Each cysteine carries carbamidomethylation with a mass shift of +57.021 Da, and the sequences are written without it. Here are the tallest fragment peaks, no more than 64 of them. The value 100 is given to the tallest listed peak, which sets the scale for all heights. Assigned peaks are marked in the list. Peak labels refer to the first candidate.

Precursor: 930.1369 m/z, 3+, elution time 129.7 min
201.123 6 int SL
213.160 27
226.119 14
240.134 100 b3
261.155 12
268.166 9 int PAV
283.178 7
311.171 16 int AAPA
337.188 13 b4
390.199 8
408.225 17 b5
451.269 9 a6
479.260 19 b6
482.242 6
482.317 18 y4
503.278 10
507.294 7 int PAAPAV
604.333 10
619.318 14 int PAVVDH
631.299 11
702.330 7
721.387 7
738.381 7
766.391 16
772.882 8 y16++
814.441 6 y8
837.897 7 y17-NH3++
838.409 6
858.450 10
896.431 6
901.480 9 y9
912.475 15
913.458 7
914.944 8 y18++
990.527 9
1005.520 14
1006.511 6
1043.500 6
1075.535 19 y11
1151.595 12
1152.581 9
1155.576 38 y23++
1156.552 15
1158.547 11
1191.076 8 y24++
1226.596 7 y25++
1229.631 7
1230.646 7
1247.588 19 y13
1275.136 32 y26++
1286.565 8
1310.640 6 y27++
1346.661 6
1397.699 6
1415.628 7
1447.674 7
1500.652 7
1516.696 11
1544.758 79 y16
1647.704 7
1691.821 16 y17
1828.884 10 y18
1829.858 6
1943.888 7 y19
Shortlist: {"PAAPAAPAVVDHFPSLGDSSSSSSAPPLR": 0.99}
Calculated monoisotopic mass: 2787.3828 Da
Precursor error: +2.2 ppm
Matched intensity: 60%
Bond coverage: 14 of 28
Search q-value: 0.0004
Species: Caenorhabditis elegans
Observed mass: 2787.389 Da

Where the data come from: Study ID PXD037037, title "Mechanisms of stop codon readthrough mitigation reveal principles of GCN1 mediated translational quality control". Species in the dataset: Caenorhabditis elegans and Homo sapiens. For digestion, trypsin was used. Acquired on Q Exactive HF with HCD.